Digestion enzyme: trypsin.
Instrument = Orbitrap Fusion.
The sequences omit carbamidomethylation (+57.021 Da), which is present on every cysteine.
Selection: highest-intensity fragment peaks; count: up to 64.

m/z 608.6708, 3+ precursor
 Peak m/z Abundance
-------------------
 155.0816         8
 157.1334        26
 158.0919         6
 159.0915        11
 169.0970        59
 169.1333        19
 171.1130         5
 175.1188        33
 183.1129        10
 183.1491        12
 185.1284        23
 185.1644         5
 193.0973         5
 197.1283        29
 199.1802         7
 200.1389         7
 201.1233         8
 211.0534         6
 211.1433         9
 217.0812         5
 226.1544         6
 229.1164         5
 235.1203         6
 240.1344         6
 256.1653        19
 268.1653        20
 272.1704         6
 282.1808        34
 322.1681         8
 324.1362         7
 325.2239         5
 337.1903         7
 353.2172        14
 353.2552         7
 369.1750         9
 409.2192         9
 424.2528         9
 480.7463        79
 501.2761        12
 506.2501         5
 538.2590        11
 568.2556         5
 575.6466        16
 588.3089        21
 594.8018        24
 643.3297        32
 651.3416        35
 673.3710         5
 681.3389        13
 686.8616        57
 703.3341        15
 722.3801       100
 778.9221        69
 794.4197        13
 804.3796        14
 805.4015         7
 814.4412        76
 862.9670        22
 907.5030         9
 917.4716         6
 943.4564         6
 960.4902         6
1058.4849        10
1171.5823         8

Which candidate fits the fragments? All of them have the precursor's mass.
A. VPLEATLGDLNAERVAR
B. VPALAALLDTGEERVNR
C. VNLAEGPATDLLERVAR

Selected: B, VPALAALLDTGEERVNR. b and y ion matches: 4 for A, 15 for B and 2 for C.

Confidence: 0.99
Ion assignments: y1 (175.1188) | y5 (673.3710) | y5(2+) (337.1903) | y8 (960.4902) | y8(2+) (480.7463) | y9(2+) (538.2590) | y10(2+) (594.8018) | y11(2+) (651.3416) | y12(2+) (686.8616) | y13(2+) (722.3801) | y14(2+) (778.9221) | y15(2+) (814.4412) | y16(2+) (862.9670) | y16(3+) (575.6466) | b2 (197.1283) | b3 (268.1653) | y1-NH3 (158.0919) | y8-NH3 (943.4564) | y9-NH3 (1058.4849) | a2 (169.1333) | internal AL-CO (157.1334) | internal PA (169.0970) | internal AL (185.1284) | internal LD-CO (201.1233) | internal DT (217.0812) | internal LD (229.1164) | internal ALA (256.1653) | internal PAL (282.1808) | internal PALA (353.2172) | internal PALAA (424.2528)